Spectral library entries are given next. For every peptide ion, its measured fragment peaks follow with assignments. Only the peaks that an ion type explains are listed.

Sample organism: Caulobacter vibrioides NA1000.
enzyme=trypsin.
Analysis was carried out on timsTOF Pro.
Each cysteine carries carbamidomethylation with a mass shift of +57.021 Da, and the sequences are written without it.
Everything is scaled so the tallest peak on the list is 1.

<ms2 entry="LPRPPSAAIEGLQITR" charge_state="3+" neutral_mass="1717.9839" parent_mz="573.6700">
<peak_mz>367.244 500.288 517.311 630.395 670.392 687.409 691.425 719.420 762.464 790.457 798.446 816.459 903.542 929.544 1032.596</peak_mz>
<height>0.06 0.06 0.46 0.46 0.06 0.85 0.25 0.44 0.29 1.00 0.23 0.96 0.32 0.07 0.33</height>
<annotation>"b3" "y4-17" "y4" "y5" "y6-17" "y6" "a7" "b7" "a8" "b8" "y7-18" "y7" "b9" "y8" "b10"</annotation>
</ms2>
Certainty: 99%